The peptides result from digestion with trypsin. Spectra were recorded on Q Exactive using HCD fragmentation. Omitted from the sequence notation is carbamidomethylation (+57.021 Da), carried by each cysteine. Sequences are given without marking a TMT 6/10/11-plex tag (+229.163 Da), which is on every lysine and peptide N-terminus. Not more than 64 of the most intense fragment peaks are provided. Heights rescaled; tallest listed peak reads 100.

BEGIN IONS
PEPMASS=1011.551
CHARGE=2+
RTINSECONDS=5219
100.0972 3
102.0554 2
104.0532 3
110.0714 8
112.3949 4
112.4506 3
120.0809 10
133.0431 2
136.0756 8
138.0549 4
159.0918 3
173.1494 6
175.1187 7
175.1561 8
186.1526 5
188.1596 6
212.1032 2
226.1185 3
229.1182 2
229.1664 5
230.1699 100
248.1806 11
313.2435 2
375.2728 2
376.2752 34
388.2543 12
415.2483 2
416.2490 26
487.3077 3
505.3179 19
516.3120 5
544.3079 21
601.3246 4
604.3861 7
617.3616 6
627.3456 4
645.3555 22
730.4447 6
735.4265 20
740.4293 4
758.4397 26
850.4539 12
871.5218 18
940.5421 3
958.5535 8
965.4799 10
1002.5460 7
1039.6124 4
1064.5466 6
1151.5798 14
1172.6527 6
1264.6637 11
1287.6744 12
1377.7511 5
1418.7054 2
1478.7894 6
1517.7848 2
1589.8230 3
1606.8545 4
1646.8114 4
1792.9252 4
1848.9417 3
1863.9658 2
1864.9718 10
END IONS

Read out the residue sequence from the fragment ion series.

For the precursor at m/z 1011.551 in charge state 2+, the neutral mass is 2021.087 Da.

y-ion ladder, read starting at the C-terminus, from H2O plus a proton (19.018):
y1 376.2752: +357.2574 = K(+229.16)
y2 505.3179: +129.0427 = E
y3 604.3861: +99.0682 = V
y4 735.4265: +131.0404 = M
y5 850.4539: +115.0274 = D
y6 965.4799: +115.0260 = D
y7 1064.5466: +99.0667 = V
y8 1151.5798: +87.0332 = S
y9 1264.6637: +113.0839 = L/I
y10 1377.7511: +113.0874 = L/I
y11 1478.7894: +101.0383 = T
y12 1606.8545: +128.0651 = Q
The gap from the last y ion to the whole peptide (MH+) is 415.24, which corresponds to W with the terminal +229.16

b ladder as read from the N-terminus, with a proton (1.007) as the base:
b1 416.2490: +415.2417 = W with the terminal +229.16
b2 544.3079: +128.0589 = Q
b3 645.3555: +101.0476 = T
b4 758.4397: +113.0842 = L/I
b5 871.5218: +113.0821 = L/I
b6 958.5535: +87.0317 = S
b8 1172.6527: +214.0992 = a gap (could be D + V, in either order)
b9 1287.6744: +115.0217 = D
b10 1418.7054: +131.0310 = M
b11 1517.7848: +99.0794 = V
Gap between the last b ion and the whole peptide (MH+, less water): 486.30 = a gap (could be E + K(+229.16), in either order)

The peptide WQTLLSVDDMVEK is the match, with a theoretical mass of 2021.091 Da. The masses do not tell L from I, so that choice is not read from the ladders.

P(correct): 99%
Fragment annotation:
230.17: tag ion
376.28: y1+
416.25: b1+
758.44: b4+
645.36: b3+
544.31: b2+
735.43: y4+
505.32: y2+
871.52: b5+
1151.58: y8+
850.45: y5+
388.25: a1+
1287.67: b9+
1264.66: y9+
965.48: y6+
958.55: b6+
1002.55: p-H2O++
604.39: y3+
1064.55: y7+
1172.65: b8+
730.44: a4+
617.36: a3+
1478.79: y11+
1377.75: y10+
516.31: a2+
1606.85: y12+
1039.61: b7-H2O+
740.43: b4-H2O+
627.35: b3-H2O+
487.31: y2-H2O+
104.05: imm(M)
940.54: b6-H2O+
159.09: imm(W)
1589.82: y12-NH3+
229.12: internal-VE
1418.71: b10+
102.06: imm(E)
1517.78: b11+